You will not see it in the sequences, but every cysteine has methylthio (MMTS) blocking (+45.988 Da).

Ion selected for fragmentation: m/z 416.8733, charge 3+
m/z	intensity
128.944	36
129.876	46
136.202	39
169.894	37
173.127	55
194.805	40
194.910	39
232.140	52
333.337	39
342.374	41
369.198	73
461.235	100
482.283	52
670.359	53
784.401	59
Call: TPEHNTSLHGR
Estimated probability: 0.99
Elemental formula: C51H81N19O18
Calculated mass: 1247.6007 Da
Precursor error: -2.1 ppm
Bond coverage: 6 of 10
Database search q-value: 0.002
Observed mass: 1247.598 Da
Order not fixed by the main ion series: T1-E3, T6-S7, G10-R11
Labelled peaks: y2 (232.140) | y3 (369.198) | y8++ (461.235) | y4 (482.283) | y6 (670.359) | y7 (784.401)

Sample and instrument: The origin of the sample is Marchantia polymorpha. Proteins were proteolysed with trypsin. Instrument = Orbitrap Exploris 480; fragmentation = HCD.